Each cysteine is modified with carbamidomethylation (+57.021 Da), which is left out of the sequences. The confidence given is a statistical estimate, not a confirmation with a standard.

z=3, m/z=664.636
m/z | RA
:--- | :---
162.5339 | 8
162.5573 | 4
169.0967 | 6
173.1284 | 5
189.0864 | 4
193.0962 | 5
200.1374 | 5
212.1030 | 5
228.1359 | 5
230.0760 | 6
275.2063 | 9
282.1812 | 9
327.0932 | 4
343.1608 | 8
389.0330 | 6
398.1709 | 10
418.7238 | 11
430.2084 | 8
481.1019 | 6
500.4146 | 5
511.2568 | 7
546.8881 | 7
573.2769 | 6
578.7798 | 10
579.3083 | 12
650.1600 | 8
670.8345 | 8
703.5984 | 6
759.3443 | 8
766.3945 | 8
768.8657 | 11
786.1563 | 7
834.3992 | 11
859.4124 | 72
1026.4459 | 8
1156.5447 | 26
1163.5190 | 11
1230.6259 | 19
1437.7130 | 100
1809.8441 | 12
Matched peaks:
275.2063,y_2
859.4124,y_7
430.2084,y_7²⁺
228.1359,b_3
343.1608,b_4
1156.5447,y_10-H3PO4
578.7798,y_10-H3PO4²⁺
670.8345,y_12-H3PO4²⁺
1437.7130,y_13-H3PO4
759.3443,y_13-H2O²⁺
200.1374,a_3
169.0967,PA internal
212.1030,NP internal
230.0760,DN internal
282.1812,PAI internal
Interpretation: GGIDNPAILS[+79.9663]DPEQDDKK - probable, 90%
Modifications: phosphorylation on S10
Calculated monoisotopic mass: 1990.8885 Da
Intensity explained: 59%
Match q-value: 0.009
Protein match: LOW QUALITY PROTEIN: rho GTPase-activating protein 5 (LOC113060616, A0A6P6LPR3)
Precursor neutral mass: 1990.886 Da

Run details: organism=Carassius carassius. Experimental condition: material: brain; extract: phosphopeptides (TiO2 enrichment). Enzyme used for proteolysis: trypsin. Tandem mass spectra were obtained on Q Exactive.